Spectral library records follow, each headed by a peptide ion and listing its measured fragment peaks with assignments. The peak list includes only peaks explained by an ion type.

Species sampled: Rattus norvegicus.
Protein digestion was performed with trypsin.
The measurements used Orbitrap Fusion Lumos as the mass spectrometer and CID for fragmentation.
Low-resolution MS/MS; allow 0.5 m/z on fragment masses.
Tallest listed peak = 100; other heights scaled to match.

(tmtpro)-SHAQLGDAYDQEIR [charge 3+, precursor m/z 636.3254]
265.20 14 b2++
288.16 15 y2
364.79 100 b4++
392.24 24 b1
421.33 41 b5++
449.84 33 b6++
507.39 66 b7++
529.27 32 b2
542.90 46 b8++
545.27 24 y4
600.34 50 b3
624.48 27 b9++
630.41 30 precursor-H2O+++
660.36 22 y5
681.91 29 b10++
810.29 14 b12++
823.35 38 y6
894.37 30 y7
995.48 14 b7-H2O
1009.45 20 y8
1066.48 56 y9
1067.42 23 y9 13C
1179.57 25 y10
Confidence in the match: high